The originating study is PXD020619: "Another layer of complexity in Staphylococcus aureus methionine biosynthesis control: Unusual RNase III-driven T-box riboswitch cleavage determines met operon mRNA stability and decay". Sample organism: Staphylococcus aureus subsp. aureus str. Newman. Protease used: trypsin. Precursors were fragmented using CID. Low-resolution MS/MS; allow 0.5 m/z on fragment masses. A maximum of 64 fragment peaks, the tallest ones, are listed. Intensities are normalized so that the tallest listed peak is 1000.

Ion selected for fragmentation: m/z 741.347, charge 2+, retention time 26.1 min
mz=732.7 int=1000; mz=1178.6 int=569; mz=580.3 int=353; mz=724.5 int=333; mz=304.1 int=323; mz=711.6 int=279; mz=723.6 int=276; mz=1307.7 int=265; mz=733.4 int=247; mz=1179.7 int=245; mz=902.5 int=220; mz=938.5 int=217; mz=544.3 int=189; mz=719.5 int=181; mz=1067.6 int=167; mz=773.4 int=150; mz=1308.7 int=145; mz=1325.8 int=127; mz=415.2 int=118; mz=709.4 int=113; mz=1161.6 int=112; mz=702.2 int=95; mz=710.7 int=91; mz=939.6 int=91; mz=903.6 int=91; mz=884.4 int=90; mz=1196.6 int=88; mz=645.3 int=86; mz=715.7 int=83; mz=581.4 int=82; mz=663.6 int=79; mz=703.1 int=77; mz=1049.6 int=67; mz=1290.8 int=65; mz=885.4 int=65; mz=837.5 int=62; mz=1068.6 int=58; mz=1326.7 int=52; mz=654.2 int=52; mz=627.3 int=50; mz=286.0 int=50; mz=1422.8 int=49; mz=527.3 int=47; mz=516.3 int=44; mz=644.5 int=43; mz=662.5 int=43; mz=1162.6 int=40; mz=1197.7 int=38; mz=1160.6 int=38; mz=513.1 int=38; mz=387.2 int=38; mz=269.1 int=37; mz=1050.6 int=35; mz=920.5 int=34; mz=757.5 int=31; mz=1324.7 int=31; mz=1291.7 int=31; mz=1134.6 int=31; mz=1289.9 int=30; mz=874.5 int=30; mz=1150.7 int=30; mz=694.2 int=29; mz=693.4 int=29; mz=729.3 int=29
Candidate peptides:
1) REEETKEFEER - 99%
Molecular formula: C61H96N18O25; Explained intensity: 69%; Bonds covered: 9 of 10; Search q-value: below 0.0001
What each peak is: p-H2O^2 732.7, b9 1178.6, y4 580.3, y2 304.1, b10 1307.7, b9 M+1 1179.7, b7 902.5, y7 938.5, b4 544.3, y8 1067.6, b6 773.4, b10 M+1 1308.7, y10 1325.8, b3 415.2, y5 709.4, b9-NH3 1161.6, y7 M+1 939.6, b7 M+1 903.6, b7-H2O 884.4, y9 1196.6, b5 645.3, y4 M+1 581.4, y10^2 663.6, y6 837.5, y8 M+1 1068.6, y10 M+1 1326.7, b5-H2O 627.3, b4-NH3 527.3, a4 516.3, b9-NH3 M+1 1162.6, y9 M+1 1197.7, b9-H2O 1160.6, b2-NH3 269.1, y7-H2O 920.5, a7 874.5, a9 1150.7